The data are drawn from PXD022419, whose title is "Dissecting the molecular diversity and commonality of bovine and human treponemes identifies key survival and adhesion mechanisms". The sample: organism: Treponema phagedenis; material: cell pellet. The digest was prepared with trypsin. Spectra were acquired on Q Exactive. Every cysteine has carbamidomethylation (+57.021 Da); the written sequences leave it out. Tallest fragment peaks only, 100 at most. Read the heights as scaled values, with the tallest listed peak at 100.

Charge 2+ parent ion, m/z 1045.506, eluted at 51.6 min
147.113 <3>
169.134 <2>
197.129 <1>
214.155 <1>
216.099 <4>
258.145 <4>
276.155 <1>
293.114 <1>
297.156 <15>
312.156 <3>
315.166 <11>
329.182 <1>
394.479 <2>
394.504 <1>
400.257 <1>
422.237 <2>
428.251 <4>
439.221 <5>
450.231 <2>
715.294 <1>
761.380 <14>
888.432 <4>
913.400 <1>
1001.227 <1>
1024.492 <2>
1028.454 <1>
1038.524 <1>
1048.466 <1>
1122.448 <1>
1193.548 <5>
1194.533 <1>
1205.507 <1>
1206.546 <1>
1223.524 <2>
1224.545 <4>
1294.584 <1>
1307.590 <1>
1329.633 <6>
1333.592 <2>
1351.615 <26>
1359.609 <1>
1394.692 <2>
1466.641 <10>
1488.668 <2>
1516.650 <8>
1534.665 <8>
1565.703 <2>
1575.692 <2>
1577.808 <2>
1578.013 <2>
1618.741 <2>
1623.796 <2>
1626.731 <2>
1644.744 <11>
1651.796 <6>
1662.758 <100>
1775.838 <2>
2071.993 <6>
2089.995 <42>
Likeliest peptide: VSQLPVDGTFPTGTTQYEK and a sodium ion in place of a proton (+21.982 Da), position not fixed by the fragments 90%
Observed mass: 2088.997 Da
Fragment ions:
147.113 y1
169.134 int(PV-CO)
197.129 int(PV)
216.099 int(SQ)
258.145 y2-H2O
276.155 y2
293.114 int(YE)
297.156 b3-H2O
315.166 b3
329.182 int(SQL)
400.257 a4
428.251 b4
439.221 y3
761.380 b7
888.432 y16 2+
1024.492 y9
1329.633 y12
1466.641 y13
1565.703 y14
1623.796 a16
1644.744 y15-H2O
1651.796 b16
1662.758 y15
1775.838 y16
2089.995 precursor